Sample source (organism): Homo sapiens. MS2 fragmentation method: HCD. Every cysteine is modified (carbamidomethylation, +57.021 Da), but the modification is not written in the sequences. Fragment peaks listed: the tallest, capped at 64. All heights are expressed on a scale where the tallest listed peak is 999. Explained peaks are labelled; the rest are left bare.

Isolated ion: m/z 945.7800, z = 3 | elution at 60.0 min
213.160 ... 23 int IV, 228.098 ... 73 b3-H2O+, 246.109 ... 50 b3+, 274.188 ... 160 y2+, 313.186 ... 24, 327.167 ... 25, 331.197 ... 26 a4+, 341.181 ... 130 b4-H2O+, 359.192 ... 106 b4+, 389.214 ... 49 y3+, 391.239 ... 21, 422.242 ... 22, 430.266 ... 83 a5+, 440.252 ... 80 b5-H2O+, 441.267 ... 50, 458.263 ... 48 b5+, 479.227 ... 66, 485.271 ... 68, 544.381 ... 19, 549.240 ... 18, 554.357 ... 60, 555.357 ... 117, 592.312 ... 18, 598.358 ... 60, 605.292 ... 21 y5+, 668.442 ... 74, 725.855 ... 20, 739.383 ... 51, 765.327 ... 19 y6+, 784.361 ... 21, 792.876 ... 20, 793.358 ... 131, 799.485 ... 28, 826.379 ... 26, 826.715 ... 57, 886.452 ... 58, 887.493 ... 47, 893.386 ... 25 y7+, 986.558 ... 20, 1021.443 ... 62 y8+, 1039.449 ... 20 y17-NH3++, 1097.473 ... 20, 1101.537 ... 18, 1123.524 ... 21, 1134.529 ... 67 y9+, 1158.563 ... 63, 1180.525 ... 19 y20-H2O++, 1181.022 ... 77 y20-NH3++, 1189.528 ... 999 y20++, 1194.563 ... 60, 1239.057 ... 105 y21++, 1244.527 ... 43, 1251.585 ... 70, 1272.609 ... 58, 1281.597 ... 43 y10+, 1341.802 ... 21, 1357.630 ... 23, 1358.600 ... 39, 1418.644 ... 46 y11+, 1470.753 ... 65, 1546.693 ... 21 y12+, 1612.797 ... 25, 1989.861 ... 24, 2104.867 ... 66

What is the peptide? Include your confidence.
GSTIVPGEQGAEYQHFIQQCTDDVR
Estimated probability: 99%
Other possibilities: none

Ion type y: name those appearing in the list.
y2, y3, y5, y6, y7, y8, y9, y10, y11, y12, y20 and y21.

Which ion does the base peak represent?
The peak at m/z 1189.528 is assigned to y20++, which represents the last 20 residues (PGEQGAEYQHFIQQCTDDVR), charge 2+.